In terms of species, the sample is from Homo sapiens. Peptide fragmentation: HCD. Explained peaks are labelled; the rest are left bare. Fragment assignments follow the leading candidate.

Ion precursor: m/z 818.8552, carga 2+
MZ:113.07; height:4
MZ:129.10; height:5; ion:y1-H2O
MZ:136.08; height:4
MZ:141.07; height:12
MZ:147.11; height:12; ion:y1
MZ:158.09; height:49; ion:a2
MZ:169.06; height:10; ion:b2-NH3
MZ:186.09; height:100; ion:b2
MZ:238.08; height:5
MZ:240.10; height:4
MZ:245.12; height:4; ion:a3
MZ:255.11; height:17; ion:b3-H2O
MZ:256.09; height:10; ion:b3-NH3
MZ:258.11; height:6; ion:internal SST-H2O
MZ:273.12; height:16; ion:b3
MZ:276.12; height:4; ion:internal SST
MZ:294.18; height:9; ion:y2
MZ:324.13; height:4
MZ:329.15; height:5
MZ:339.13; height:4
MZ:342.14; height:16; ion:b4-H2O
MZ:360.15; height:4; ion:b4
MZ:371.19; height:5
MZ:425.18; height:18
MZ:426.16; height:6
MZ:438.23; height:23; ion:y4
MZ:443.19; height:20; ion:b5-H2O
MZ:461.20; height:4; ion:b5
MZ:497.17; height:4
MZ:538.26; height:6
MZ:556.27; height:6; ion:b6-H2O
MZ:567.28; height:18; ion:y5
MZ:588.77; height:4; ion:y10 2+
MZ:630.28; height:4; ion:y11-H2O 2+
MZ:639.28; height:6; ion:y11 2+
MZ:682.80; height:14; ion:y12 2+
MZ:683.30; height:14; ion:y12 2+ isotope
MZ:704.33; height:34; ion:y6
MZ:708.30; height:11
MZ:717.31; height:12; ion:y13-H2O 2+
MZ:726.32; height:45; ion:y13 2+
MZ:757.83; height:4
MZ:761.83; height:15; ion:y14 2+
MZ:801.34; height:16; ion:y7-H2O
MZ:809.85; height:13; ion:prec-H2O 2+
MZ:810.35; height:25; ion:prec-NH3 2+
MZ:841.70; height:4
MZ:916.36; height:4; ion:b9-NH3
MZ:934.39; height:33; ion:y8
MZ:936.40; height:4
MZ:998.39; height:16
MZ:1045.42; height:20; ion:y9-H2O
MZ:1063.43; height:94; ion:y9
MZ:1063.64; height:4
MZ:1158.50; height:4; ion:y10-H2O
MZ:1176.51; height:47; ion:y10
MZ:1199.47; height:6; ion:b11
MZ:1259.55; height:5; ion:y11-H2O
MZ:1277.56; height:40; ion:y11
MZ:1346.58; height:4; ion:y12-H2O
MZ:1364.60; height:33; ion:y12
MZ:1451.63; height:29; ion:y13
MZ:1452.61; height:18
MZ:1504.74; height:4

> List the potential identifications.
NASSTIEDDHEGSFK
Estimated confidence: 99%

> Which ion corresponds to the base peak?
m/z 186.09 is due to b2, that is, the first 2 residues (NA), charge 1+.